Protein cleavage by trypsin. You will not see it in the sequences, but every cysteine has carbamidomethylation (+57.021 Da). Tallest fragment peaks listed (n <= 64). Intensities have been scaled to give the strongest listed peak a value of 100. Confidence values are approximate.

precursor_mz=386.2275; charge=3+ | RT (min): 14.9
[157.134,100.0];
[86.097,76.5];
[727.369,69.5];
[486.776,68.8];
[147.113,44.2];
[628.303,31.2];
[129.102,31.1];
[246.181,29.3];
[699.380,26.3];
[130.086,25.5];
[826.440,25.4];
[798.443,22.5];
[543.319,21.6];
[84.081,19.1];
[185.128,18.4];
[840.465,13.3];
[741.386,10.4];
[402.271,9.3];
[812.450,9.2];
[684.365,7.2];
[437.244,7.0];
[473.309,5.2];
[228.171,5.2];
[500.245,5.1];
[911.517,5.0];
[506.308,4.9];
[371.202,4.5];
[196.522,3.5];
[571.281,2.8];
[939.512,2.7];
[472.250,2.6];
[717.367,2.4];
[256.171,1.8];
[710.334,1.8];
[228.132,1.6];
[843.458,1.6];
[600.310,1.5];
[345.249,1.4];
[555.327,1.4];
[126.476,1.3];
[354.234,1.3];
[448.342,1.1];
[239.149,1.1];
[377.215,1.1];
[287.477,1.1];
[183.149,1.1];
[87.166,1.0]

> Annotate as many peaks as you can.
147.113 y1, 246.181 y2, 345.249 y3, 402.271 y4, 473.309 y5, 437.244 y8++, 486.776 y9++, 543.319 y10++, 185.128 b2, 555.327 b5, 684.365 b6, 129.102 y1-H2O, 130.086 y1-NH3, 228.171 y2-H2O, 157.134 a2, 228.132 internal-AGV, 371.202 internal-VRD, 500.245 internal-VRDE, 84.081 imm. K-NH3, 86.097 imm. L/I

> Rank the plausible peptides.
1. ALVRDEAGVVK (0.99)

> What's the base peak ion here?
The m/z 157.134 peak is a2, meaning the first 2 residues (AL), charge 1+, minus CO.

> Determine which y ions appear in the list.
y1, y2, y3, y4, y5, y8, y9 and y10.